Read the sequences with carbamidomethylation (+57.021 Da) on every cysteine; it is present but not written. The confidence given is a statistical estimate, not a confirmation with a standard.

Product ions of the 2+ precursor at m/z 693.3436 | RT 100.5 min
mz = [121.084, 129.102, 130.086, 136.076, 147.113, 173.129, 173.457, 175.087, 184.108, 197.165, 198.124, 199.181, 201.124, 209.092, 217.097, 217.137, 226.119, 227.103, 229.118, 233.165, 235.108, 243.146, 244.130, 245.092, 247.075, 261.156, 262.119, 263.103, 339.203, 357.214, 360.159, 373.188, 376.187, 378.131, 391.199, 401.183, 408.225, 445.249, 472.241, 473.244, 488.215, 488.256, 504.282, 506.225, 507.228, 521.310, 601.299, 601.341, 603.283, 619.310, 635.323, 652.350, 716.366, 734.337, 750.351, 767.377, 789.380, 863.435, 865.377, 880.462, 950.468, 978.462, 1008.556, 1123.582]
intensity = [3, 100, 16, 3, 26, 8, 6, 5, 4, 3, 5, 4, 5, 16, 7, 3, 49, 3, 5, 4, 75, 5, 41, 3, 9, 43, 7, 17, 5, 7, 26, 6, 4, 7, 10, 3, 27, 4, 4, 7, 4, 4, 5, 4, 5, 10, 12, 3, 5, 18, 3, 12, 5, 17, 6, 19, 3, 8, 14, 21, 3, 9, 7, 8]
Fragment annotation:
y1 +K: 147.113
y2 +N: 261.156
y3 +F: 408.225
y4 +L: 521.310
y5 +M: 652.350
y6 +D: 767.377
y7 +L: 880.462
y8 +K: 1008.556
y9 +D: 1123.582
b2 +DF: 263.103
b3 +D: 378.131
b4 +K: 506.225
b5 +L: 619.310
b6 +D: 734.337
b7 +M: 865.377
b8 +L: 978.462
y1-H2O: 129.102
y1-NH3: 130.086
y2-H2O: 243.146
y2-NH3: 244.130
y3-NH3: 391.199
y4-NH3: 504.282
y5-NH3: 635.323
y6-NH3: 750.351
y7-NH3: 863.435
b2-H2O: 245.092
b4-H2O: 488.215
b5-H2O: 601.299
a2: 235.108
a8: 950.468
LD-CO internal: 201.124
LD internal: 229.118
DM internal: 247.075
FN internal: 262.119
DKL internal: 357.214
LDM internal: 360.159
DKLD internal: 472.241
LDML internal: 473.244
KLDM internal: 488.256
DMLF internal: 507.228
ID: DFDKLDMLFNK
ID confidence: secure, 99%
Other possibilities: n/a
Modified residues: none
Calculated monoisotopic mass: 1384.6697 Da
Intensity explained: 79%
Source protein: Polysaccharide biosynthesis protein (cap5D, D5RFH5)
Protein positions: 342-352
Neutral mass: 1384.673 Da

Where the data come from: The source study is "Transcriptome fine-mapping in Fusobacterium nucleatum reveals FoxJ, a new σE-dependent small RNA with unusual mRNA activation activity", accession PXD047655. The sample material stems from Fusobacterium nucleatum subsp. nucleatum ATCC 23726. Sample details: strain: ATCC 23726; material: cells; genome: NZ_CP028109.1. The proteins were cleaved with trypsin. These are HCD spectra acquired on Orbitrap Fusion.